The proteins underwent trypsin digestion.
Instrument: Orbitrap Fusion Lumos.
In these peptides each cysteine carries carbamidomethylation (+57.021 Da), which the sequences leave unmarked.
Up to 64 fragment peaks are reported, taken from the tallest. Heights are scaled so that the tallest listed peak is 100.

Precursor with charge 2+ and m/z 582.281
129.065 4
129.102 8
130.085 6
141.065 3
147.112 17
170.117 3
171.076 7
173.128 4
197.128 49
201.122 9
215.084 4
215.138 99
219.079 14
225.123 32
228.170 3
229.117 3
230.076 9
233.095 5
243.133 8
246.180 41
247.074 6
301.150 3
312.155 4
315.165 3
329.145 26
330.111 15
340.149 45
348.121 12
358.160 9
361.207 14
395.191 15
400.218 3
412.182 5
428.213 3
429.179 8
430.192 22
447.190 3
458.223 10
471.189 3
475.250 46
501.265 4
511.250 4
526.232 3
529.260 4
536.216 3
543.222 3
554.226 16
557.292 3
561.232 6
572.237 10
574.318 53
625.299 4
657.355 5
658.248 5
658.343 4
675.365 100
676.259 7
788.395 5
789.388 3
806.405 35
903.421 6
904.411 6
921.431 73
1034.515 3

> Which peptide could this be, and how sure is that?
ELDMTVNDVK
ID confidence: confident
Other candidates: none found

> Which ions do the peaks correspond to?
129.102 -> y1-H2O; 130.085 -> y1-NH3; 147.112 -> y1; 173.128 -> int(TV-CO); 201.122 -> int(TV); 215.084 -> int(MT-H2O); 215.138 -> a2; 219.079 -> int(DM-CO); 225.123 -> b2-H2O; 228.170 -> y2-H2O; 229.117 -> int(LD); 230.076 -> int(ND); 233.095 -> int(MT); 243.133 -> b2; 246.180 -> y2; 247.074 -> int(DM); 315.165 -> int(TVN); 329.145 -> int(VND); 330.111 -> int(DMT-H2O); 340.149 -> b3-H2O; 348.121 -> int(DMT); 358.160 -> b3; 361.207 -> y3; 395.191 -> y7-NH3++; 428.213 -> int(VNDV); 430.192 -> int(TVND); 447.190 -> int(DMTV); 458.223 -> y4-NH3; 471.189 -> b4-H2O; 475.250 -> y4; 557.292 -> y5-NH3; 572.237 -> b5-H2O; 574.318 -> y5; 657.355 -> y6-H2O; 658.343 -> y6-NH3; 675.365 -> y6; 788.395 -> y7-H2O; 806.405 -> y7; 903.421 -> y8-H2O; 904.411 -> y8-NH3; 921.431 -> y8; 1034.515 -> y9

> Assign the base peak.
The peak at m/z 675.365 comes from y6, that is, the last 6 residues (TVNDVK), charge 1+.